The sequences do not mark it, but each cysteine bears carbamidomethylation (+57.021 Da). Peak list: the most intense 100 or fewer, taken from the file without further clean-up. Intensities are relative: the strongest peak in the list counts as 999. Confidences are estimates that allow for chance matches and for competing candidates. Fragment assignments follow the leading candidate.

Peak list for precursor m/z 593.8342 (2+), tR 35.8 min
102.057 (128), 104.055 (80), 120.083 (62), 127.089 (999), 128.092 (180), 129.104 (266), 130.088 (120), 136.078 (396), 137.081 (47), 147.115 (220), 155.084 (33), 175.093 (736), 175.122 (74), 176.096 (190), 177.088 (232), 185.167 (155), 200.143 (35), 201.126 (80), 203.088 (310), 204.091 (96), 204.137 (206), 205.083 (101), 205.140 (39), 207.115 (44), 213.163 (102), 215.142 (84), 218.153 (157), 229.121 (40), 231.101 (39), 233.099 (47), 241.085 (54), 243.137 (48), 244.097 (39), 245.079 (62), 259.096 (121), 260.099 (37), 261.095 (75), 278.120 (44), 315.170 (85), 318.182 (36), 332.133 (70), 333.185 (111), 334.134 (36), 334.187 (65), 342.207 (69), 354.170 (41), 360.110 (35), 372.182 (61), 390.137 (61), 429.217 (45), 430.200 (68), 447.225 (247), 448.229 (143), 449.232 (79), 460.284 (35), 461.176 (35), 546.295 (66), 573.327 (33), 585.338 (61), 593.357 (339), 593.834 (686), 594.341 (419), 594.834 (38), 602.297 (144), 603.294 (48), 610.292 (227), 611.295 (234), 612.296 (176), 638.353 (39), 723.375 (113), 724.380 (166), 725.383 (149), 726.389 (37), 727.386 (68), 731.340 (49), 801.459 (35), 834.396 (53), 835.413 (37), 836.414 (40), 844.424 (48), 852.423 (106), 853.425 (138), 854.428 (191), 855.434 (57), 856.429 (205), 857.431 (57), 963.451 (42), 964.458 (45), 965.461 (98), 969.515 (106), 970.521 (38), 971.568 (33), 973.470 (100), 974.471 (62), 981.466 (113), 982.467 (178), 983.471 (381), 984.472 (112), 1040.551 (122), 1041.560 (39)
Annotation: y1 at 147.115; y2 at 218.153; y4 at 460.284; b6 at 727.386; b7 at 856.429; b8 at 969.515; b9 at 1040.551; y1-H2O at 129.104; y1-NH3 at 130.088; y2-NH3 at 201.126; a2 at 200.143; a3 at 315.170; parent^2+ at 593.834; immonium E at 102.057; parent^2+ M+1 at 594.341; b7 M+1 at 857.431; b8 M+1 at 970.521; b9 M+1 at 1041.560
Match: LNDRLDEIAK, 0.90
Mods: none | Calculated monoisotopic mass: 1185.6354 Da | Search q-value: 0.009 | Observed mass: 1185.654 Da | Residues whose order the peaks leave open: L1-D6
Likely also present: AMEELYNEGK (2+, m/z 592.27): b2 at 203.088; y2 at 204.137; b3 at 332.133; y4 at 447.225; b4 at 461.176; y5 at 610.292; y6 at 723.375; y7 at 852.423; y8 at 981.466

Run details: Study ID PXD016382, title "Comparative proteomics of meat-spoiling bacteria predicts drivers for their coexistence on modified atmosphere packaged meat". The sample: material: bacterial cells; medium: meat simulation medium; time: exponential growth phase. Proteins were proteolysed with trypsin. The spectra come from Q Exactive HF-X, and fragmentation was by HCD.